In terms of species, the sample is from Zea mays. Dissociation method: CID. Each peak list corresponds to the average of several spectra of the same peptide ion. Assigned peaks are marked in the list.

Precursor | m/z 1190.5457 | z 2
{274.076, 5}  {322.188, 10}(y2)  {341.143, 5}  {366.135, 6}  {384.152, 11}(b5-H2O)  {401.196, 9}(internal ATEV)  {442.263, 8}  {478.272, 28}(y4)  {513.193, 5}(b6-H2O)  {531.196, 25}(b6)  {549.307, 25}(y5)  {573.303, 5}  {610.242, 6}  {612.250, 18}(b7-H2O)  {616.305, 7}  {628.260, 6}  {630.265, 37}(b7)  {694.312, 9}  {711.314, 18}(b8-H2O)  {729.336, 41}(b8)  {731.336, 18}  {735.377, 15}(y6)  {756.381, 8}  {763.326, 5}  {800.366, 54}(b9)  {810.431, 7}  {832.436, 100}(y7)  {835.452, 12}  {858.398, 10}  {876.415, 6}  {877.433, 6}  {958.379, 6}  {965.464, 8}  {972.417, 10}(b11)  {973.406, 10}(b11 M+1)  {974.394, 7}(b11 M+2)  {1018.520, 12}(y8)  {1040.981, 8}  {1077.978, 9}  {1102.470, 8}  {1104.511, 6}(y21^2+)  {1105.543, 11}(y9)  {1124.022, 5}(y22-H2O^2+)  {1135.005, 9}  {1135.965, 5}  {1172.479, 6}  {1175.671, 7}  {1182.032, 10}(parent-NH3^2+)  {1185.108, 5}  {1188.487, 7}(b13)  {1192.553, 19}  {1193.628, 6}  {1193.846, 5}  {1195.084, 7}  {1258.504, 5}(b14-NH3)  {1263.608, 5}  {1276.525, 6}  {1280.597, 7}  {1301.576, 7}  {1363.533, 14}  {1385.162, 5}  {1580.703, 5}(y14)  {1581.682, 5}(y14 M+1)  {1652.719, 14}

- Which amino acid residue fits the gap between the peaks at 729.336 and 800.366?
  The match is alanine (A): gap 71.030, residue mass 71.037.

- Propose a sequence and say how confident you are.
  1. N[Deamidated]GGATEVVAGDESSSWPWAGVFR (99%)

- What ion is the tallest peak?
  Peak m/z 832.436 -> y7: the last 7 residues (PWAGVFR), charge 1+.